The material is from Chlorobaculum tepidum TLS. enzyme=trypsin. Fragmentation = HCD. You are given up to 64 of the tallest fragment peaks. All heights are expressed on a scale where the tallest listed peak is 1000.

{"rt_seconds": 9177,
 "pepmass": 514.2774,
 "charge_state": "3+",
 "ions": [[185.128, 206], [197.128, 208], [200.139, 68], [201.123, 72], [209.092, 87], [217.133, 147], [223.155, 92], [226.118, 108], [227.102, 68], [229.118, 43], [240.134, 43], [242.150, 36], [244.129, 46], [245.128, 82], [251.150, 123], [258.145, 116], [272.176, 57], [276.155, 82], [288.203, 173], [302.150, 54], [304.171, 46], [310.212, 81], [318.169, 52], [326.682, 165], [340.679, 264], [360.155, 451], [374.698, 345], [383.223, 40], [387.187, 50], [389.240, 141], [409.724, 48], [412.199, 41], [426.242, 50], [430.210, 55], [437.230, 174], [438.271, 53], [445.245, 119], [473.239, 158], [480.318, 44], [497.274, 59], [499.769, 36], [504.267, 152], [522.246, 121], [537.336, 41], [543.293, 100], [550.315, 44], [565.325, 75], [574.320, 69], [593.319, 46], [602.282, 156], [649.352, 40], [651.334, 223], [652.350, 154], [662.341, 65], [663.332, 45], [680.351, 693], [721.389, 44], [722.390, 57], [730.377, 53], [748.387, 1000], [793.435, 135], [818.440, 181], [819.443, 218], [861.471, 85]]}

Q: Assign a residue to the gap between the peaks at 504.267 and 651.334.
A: The peaks are 147.067 apart, matching phenylalanine (F) with residue mass 147.068.

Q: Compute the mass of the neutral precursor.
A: Evaluating 3 × (m/z − 1.00728) gives 1539.810 Da.

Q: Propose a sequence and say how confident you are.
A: DKWLHIPFDLEK, near certain

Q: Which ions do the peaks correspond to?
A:
  201.123 internal DL-CO
  217.133 internal PF-CO
  223.155 internal LH-CO
  226.118 b2-H2O+
  227.102 b2-NH3+
  229.118 internal DL
  244.129 b2+
  245.128 internal PF
  251.150 internal LH
  258.145 y2-H2O+
  276.155 y2+
  340.679 b5++
  360.155 internal PFD
  374.698 y6++
  389.240 y3+
  412.199 b3-H2O+
  430.210 b3+
  437.230 b7-NH3++
  473.239 internal IPFD
  499.769 y8++
  504.267 y4+
  543.293 b4+
  550.315 internal WLHI
  565.325 internal KWLH
  602.282 internal PFDLE
  649.352 y10++
  651.334 y5+
  662.341 b5-H2O+
  680.351 b5+
  730.377 y6-H2O+
  748.387 y6+
  793.435 b6+
  861.471 y7+

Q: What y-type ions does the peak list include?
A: y2, y3, y4, y5, y6, y7, y8 and y10.